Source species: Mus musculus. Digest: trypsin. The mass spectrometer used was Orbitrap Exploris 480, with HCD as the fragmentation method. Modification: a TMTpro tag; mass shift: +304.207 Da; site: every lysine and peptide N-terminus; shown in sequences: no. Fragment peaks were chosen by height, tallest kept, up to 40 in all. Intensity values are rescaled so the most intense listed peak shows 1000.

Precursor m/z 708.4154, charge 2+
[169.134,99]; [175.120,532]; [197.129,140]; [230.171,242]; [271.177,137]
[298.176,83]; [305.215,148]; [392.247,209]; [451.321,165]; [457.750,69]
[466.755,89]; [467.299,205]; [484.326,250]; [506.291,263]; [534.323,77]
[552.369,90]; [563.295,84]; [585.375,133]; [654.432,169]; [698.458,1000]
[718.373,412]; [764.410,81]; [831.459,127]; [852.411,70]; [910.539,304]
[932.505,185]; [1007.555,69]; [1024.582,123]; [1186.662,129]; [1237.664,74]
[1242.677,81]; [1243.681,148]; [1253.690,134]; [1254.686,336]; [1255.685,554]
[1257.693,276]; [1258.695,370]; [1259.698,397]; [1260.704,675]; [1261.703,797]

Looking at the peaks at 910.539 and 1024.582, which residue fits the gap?
The difference is 114.043, which corresponds to asparagine (N), residue mass 114.043.

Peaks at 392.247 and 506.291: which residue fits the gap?
Here the gap is 114.044, a match for asparagine (N) with its residue mass of 114.043.

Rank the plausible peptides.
{"SNPDITPVLR": "firm"}

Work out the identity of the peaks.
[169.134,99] int PV-28; [175.120,532] y1; [197.129,140] int PV; [230.171,242] ?; [271.177,137] y2-17
[298.176,83] int TPV; [305.215,148] cleaved tag; [392.247,209] b1; [451.321,165] ?; [457.750,69] ?
[466.755,89] ?; [467.299,205] y4-17; [484.326,250] y4; [506.291,263] b2; [534.323,77] ?
[552.369,90] ?; [563.295,84] ?; [585.375,133] y5; [654.432,169] ?; [698.458,1000] y6
[718.373,412] b4; [764.410,81] ?; [831.459,127] b5; [852.411,70] ?; [910.539,304] y8
[932.505,185] b6; [1007.555,69] y9-17; [1024.582,123] y9; [1186.662,129] ?; [1237.664,74] ?
[1242.677,81] ?; [1243.681,148] ?; [1253.690,134] ?; [1254.686,336] ?; [1255.685,554] ?
[1257.693,276] ?; [1258.695,370] ?; [1259.698,397] ?; [1260.704,675] ?; [1261.703,797] ?

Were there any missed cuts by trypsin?
No missed cleavages.

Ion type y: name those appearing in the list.
y1, y4, y5, y6, y8 and y9.

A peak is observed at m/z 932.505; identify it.
The ion b6 gives the peak at m/z 932.505; it corresponds to the first 6 residues (SNPDIT), charge 1+.

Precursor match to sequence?
m/z calculated: 708.4125. Resulting error: +4.1 ppm.